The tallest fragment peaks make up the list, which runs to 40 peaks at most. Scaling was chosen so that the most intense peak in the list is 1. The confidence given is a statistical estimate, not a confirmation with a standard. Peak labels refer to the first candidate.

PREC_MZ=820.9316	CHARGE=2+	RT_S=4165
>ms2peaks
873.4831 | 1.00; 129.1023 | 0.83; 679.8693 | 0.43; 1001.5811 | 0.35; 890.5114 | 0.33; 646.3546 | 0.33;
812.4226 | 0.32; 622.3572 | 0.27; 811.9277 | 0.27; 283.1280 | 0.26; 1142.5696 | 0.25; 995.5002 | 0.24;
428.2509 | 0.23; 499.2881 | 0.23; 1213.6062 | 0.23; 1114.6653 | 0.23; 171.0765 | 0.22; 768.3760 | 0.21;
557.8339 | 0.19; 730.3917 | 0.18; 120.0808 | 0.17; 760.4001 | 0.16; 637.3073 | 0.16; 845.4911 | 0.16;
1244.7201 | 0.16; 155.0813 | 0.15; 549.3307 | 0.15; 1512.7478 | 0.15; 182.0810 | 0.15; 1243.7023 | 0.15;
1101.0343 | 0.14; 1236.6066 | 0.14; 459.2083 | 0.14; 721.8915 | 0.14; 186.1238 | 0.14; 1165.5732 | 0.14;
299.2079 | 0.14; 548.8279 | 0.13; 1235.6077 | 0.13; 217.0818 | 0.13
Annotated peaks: 182.0810 [y1 +Y]; 283.1280 [y2 +T]; 768.3760 [y6]; 995.5002 [y9 +GGL]; 1142.5696 [y10 +F]; 1213.6062 [y11 +A]; 1512.7478 [y14 +GLE]; 186.1238 [b2 +KG]; 299.2079 [b3 +L]; 428.2509 [b4 +E]; 499.2881 [b5 +A]; 646.3546 [b6 +F]; 760.4001 [b8 +GG]; 873.4831 [b9 +L]; 1001.5811 [b10 +K]; 1114.6653 [b11 +L]; 557.8339 [b11 2+]; 1243.7023 [b12 +E]; 622.3572 [b12 2+]; 679.8693 [b13 2+ +D]; 730.3917 [b14 2+ +T]; 548.8279 [b11-H2O 2+]; 845.4911 [a9]; 811.9277 [parent-H2O 2+]; 812.4226 [parent-NH3 2+]; 217.0818 [internal DT]; 459.2083 [internal LEDT]; 120.0808 [F immonium]; 549.3307 [b11-H2O 2+ 13C]
Suggested sequence: KGLEAFGGLKLEDTY
Assignment confidence: 0.99
Formula: C75H117N17O24; Calculated mass: 1639.8457 Da; Matched intensity: 73%; Bonds covered: 13 of 14; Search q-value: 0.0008; Source protein: Hydroxymethylglutaryl-CoA synthase, mitochondrial (HMGCS2, P54868); Location: 333-347; Organism: Homo sapiens; Stretches of unproven order: none

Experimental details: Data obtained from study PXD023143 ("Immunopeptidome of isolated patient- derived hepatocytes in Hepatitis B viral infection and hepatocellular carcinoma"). Material from Homo sapiens was analysed. Experimental condition: extract: HLA-I bound peptides (immunoprecipitation). No protease was added before measurement. The peptide ions were fragmented by HCD; the mass spectrometer was Orbitrap Fusion Lumos.